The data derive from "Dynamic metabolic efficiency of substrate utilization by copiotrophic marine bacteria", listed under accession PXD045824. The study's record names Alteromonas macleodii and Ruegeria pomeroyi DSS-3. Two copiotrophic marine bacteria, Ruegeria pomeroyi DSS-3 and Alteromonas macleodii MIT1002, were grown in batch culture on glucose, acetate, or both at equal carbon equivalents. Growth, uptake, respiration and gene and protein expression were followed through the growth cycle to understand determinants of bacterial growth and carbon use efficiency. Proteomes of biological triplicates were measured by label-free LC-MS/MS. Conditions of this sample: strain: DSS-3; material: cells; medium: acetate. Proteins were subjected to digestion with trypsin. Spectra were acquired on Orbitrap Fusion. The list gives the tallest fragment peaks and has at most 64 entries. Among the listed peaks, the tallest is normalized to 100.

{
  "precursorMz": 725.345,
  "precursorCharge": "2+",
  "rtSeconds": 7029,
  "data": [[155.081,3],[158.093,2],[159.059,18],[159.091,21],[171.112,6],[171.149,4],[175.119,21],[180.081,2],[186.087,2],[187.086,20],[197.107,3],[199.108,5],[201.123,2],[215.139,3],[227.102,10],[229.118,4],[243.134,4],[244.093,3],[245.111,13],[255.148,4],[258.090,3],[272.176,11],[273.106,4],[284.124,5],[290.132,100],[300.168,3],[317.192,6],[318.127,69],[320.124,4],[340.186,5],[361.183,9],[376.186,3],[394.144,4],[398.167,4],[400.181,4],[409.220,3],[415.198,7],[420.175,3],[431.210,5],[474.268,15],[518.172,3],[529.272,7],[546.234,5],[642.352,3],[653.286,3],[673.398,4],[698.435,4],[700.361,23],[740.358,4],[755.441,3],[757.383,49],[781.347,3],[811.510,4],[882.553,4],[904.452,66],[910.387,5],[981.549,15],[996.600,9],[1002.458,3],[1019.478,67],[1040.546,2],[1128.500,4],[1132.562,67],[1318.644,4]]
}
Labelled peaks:
175.119 y1
361.183 y3
474.268 y4
700.361 y6
757.383 y7
904.452 y8
1019.478 y9
1132.562 y10
1318.644 y11
318.127 b2
431.210 b3
546.234 b4
158.093 y1-NH3
740.358 y7-NH3
1002.458 y9-NH3
290.132 a2
155.081 int. GP
171.112 int. IG
199.108 int. PE-CO
201.123 int. ID-CO
215.139 int. EI-CO
227.102 int. PE
229.118 int. ID
243.134 int. EI
272.176 int. WI-CO
284.124 int. GPE
300.168 int. WI
320.124 int. DFG
340.186 int. PEI
376.186 int. IDF
415.198 int. WID
159.091 W immonium
Potential peptides:
  MWIDFGPEIGER | high, 99%
Chemical formula: C66H96N16O19S; Theoretical neutral mass: 1448.6758 Da; Backbone bonds with an ion: 9 of 11; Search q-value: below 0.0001; Measured neutral mass: 1448.675 Da; Stretches of unproven order: P7-E8, G10-E11
Likely also present: VVSMPC[+57.0215]MELFAEQDEAYR, 3+, precursor 725.66. Ions: y3 409.220, y5 653.286, y6 781.347, y7 910.387, y9 1128.500